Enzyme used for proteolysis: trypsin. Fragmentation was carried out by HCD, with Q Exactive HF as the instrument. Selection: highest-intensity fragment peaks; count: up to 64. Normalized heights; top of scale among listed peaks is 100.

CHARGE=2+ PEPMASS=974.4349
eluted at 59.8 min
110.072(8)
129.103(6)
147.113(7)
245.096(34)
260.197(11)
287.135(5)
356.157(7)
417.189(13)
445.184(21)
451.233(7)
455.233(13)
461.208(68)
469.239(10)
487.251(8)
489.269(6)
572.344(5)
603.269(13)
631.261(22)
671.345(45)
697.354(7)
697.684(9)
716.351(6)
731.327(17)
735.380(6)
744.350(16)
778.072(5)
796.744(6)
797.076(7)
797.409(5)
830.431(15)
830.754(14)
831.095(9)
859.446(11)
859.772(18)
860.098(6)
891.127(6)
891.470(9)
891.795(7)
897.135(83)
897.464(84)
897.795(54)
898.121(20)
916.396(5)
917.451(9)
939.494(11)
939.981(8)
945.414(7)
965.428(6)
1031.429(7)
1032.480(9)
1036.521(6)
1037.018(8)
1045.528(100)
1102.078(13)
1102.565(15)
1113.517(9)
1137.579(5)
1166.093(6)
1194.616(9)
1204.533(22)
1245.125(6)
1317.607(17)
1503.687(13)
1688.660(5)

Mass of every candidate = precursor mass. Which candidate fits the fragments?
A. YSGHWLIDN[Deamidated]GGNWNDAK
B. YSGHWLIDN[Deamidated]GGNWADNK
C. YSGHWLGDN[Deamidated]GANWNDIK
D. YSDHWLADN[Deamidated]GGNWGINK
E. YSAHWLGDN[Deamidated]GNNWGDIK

The answer is YSGHWLGDN[Deamidated]GANWNDIK, option C. b and y ions matched in the spectrum: 7 for A, 7 for B, 14 for C, 1 for D and 3 for E.

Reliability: 99%
Peak labels:
- 110.072: Imm-H
- 129.103: y1-18
- 147.113: y1
- 260.197: y2
- 417.189: a4
- 445.184: b4
- 489.269: y4
- 603.269: a5
- 631.261: b5
- 716.351: a6
- 744.350: b6
- 916.396: b8
- 917.451: y8
- 965.428: prec-18^2+
- 1031.429: b9
- 1032.480: y9
- 1204.533: y11
- 1317.607: y12
- 1503.687: y13
- 1688.660: b15